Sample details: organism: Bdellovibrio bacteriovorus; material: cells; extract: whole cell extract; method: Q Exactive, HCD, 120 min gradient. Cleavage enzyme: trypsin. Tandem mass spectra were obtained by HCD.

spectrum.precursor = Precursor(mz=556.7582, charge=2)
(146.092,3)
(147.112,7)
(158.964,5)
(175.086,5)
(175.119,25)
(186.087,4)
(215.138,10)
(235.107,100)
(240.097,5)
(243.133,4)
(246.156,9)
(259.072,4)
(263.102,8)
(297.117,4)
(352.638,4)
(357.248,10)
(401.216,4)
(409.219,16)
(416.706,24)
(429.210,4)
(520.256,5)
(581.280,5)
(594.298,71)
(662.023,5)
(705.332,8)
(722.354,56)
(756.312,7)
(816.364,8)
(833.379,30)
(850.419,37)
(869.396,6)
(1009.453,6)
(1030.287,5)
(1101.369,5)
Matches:
* DFQQGQYAR - 0.99
Molecular formula: C48H69N15O16 | Explained intensity: 66% | Cleavages seen: 6 of 8 | Measured neutral mass: 1111.502 Da | Order not fixed by the main ion series: D1-F2, G5-Q6
Matched peaks:
mz,ion
175.119,y1
186.087,internal QG
235.107,a2
246.156,y2
263.102,b2
409.219,y3
594.298,y5
705.332,y6-NH3
722.354,y6
850.419,y7